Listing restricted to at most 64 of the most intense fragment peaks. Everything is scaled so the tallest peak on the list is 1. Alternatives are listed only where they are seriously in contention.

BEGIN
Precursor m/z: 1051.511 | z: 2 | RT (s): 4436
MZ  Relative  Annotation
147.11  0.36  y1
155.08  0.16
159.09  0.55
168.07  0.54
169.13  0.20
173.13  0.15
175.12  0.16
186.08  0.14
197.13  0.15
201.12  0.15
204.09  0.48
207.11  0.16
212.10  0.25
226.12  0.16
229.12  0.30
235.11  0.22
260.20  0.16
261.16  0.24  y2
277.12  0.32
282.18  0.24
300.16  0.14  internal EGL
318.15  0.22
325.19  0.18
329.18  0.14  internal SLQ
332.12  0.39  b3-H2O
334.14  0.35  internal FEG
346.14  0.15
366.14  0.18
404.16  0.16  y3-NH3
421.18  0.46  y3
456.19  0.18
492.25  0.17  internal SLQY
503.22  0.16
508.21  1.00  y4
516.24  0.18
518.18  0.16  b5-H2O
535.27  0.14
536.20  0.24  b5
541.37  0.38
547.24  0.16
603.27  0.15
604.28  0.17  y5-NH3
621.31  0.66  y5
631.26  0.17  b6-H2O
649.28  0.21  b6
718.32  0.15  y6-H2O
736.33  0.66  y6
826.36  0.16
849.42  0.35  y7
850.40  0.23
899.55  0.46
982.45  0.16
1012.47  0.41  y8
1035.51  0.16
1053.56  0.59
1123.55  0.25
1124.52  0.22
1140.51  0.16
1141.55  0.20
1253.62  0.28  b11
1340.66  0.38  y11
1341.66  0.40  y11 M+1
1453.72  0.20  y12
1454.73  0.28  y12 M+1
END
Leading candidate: DSFEGLLSLQYLDLSC(cam)NK, confident
Modified residues: carbamidomethylation on C16; Molecular formula: C92H144N22O32S; Theoretical neutral mass: 2101.0038 Da; Backbone bonds with an ion: 11 of 17

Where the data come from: The biological material was derived from Homo sapiens. Conditions of this sample: material: seminal plasma; clinical group: healthy normozoospermic fertile. The proteins were cleaved with trypsin. Instrument: Q Exactive HF.